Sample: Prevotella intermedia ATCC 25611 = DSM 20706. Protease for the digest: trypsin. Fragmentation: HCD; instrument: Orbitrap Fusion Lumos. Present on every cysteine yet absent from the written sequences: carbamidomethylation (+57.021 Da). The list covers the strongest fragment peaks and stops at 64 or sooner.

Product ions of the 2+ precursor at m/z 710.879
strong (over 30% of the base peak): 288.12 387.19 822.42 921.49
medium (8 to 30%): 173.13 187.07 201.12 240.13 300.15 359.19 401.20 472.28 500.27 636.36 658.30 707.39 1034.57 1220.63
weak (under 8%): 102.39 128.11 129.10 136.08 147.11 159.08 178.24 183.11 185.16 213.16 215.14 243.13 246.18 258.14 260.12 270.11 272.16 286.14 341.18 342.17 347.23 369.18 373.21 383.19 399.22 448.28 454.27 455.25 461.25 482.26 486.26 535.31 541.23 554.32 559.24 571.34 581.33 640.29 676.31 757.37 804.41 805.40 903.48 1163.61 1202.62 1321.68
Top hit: VTGEIVDATSTTVK
Assignment confidence: confident
Runners-up: none
PTMs: none
Molecular formula: C60H105N15O24
Calculated mass: 1419.7457 Da
Backbone bonds with an ion: 13 of 13
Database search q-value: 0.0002
Fragment ions: 129.10 y1-H2O | 147.11 y1 | 159.08 internal TG | 173.13 a2 | 183.11 b2-H2O | 185.16 internal IV-CO | 187.07 internal GE | 201.12 b2 | 213.16 internal IV | 215.14 internal EI-CO | 240.13 b3-H2O | 243.13 internal EI | 246.18 y2 | 258.14 b3 | 260.12 internal ATS | 270.11 internal TGE-H2O | 286.14 internal VDA | 288.12 internal TGE | 300.15 internal GEI | 347.23 y3 | 359.19 a4 | 369.18 b4-H2O | 387.19 b4 | 399.22 internal GEIV | 401.20 internal TGEI | 448.28 y4 | 461.25 y9^2 | 472.28 a5 | 482.26 b5-H2O | 500.27 b5 | 535.31 y5 | 581.33 b6-H2O | 636.36 y6 | 707.39 y7 | 804.41 y8-H2O | 805.40 y8-NH3 | 822.42 y8 | 903.48 y9-H2O | 921.49 y9 | 1034.57 y10 | 1163.61 y11 | 1202.62 y12-H2O | 1220.63 y12 | 1321.68 y13